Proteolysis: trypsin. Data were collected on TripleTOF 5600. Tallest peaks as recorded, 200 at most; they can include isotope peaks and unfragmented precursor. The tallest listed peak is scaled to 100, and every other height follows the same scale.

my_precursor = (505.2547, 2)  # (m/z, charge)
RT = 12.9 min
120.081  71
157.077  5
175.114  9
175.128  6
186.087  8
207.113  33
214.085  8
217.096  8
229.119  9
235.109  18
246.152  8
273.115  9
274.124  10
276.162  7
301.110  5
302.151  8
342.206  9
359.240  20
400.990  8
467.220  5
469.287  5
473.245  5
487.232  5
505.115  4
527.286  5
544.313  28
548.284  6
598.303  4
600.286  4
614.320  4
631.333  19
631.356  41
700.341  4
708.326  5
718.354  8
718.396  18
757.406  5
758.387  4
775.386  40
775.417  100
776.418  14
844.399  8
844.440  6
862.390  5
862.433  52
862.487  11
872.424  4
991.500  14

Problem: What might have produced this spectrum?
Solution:
1. FSGSSGQLAR - 0.99

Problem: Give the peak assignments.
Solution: 120.081 [F immonium], 175.114 [y1], 186.087 [int. GQ], 207.113 [a2], 217.096 [b2-H2O], 235.109 [b2], 246.152 [y2], 273.115 [int. SGQ], 274.124 [b3-H2O], 342.206 [y3-NH3], 359.240 [y3], 469.287 [y4-H2O], 527.286 [y5-NH3], 544.313 [y5], 614.320 [y6-NH3], 631.356 [y6], 718.396 [y7], 757.406 [y8-H2O], 758.387 [y8-NH3], 775.417 [y8], 776.418 [y8 13C], 844.440 [y9-H2O], 862.433 [y9]

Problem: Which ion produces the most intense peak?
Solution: Peak m/z 775.417 -> y8: the last 8 residues (GSSGQLAR), charge 1+.

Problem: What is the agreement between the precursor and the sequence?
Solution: Theoretical m/z 505.2567; mass error -4.0 ppm.